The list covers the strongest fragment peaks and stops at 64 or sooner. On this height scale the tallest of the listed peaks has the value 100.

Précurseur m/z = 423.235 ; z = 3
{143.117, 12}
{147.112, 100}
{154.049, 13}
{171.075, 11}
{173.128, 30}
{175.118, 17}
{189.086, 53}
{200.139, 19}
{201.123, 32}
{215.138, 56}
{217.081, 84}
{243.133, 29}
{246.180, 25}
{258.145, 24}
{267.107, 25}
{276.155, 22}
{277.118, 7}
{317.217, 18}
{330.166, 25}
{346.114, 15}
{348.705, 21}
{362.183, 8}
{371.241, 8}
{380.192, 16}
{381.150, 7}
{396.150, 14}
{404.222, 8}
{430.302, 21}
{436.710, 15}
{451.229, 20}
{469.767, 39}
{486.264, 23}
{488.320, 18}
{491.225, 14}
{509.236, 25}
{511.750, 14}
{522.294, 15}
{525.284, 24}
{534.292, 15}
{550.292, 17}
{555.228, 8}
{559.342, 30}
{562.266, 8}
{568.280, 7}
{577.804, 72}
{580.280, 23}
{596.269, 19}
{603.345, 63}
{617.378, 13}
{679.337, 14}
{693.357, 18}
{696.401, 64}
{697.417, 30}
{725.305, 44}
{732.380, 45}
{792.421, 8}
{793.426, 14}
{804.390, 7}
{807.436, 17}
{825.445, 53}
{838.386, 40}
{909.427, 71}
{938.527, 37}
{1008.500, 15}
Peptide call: ISELEHELAVK (confident)
Chemical formula: C56H94N14O19; Calculated mass: 1266.6820 Da; Share of listed intensity explained: 45%; Observed mass: 1266.683 Da
Annotated peaks:
147.11 → y1
246.18 → y2
317.22 → y3
430.30 → y4
559.34 → y5
696.40 → y6
348.71 → y6²⁺
825.45 → y7
938.53 → y8
469.77 → y8²⁺
534.29 → y9²⁺
577.80 → y10²⁺
201.12 → b2
330.17 → b3
838.39 → b7
807.44 → y7-H2O
404.22 → y7-H2O²⁺
525.28 → y9-H2O²⁺
173.13 → a2
362.18 → internal LEH-H2O
380.19 → internal LEH
396.15 → internal EHE
451.23 → internal HELA
509.24 → internal ELEH

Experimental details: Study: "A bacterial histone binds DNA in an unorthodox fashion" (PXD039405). Conditions of this sample: organism: Bdellovibrio bacteriovorus; material: cells; extract: whole cell extract; method: Q Exactive, HCD, 120 min gradient. For digestion, trypsin was used. Fragmentation method: HCD.